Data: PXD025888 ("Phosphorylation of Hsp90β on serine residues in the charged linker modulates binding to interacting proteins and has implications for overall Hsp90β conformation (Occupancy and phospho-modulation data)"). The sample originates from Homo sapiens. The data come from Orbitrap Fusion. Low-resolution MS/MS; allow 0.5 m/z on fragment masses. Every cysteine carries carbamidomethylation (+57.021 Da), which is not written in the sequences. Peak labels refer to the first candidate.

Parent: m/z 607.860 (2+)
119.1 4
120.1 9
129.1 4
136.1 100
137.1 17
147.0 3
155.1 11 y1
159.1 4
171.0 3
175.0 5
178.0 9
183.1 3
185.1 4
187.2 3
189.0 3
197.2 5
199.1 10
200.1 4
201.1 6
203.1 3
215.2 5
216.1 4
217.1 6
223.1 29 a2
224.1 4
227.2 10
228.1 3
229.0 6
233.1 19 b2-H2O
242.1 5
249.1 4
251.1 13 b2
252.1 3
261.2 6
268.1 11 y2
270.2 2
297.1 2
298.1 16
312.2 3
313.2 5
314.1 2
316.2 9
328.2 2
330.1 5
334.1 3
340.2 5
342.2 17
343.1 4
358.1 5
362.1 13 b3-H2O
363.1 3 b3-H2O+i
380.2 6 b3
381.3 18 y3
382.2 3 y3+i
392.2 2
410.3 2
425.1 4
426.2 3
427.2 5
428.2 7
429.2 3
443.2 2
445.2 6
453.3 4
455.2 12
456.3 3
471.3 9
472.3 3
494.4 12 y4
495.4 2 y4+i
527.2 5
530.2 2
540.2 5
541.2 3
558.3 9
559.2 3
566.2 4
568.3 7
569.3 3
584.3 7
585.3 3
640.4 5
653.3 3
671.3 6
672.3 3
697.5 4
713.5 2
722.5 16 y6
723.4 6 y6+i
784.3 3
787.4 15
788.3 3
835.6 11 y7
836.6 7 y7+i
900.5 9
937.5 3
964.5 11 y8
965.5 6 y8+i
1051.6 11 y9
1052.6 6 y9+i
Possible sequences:
1) YSEIDIILLK(+8) (99%)
Modified residues: a heavy SILAC label on K10
Theoretical neutral mass: 1213.7049 Da
Matched intensity: 30%
Bonds covered: 8 of 9
Observed mass: 1213.705 Da
Order not shown by the fragments: D5-I6